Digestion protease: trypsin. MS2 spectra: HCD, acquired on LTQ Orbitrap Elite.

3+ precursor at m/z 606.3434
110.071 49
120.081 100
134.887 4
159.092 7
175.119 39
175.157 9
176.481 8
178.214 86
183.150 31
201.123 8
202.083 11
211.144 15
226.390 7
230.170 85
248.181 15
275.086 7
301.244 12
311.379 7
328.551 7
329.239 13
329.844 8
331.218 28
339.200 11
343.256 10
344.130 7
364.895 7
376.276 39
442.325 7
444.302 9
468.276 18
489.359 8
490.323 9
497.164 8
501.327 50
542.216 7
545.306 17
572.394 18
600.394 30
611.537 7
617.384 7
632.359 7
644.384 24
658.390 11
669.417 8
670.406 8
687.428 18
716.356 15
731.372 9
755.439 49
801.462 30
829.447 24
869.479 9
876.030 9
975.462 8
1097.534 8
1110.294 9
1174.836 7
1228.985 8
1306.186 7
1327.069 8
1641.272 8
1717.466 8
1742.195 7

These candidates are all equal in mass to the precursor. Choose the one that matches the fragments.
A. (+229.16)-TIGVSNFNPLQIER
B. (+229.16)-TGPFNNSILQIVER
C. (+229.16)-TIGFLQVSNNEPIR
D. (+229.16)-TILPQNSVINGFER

The answer is (+229.16)-TIGVSNFNPLQIER, option A. Ion matches (b and y): 11 for A, 4 for B, 4 for C and 3 for D.

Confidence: 0.99
What each peak is: 120.081: immonium F; 175.119: y1+; 230.170: cleaved tag; 331.218: b1+; 444.302: b2+; 501.327: b3+; 545.306: y4+; 572.394: a4+; 600.394: b4+; 658.390: y5+; 669.417: b5-H2O+; 687.428: b5+; 755.439: y6+; 801.462: b6+; 869.479: y7+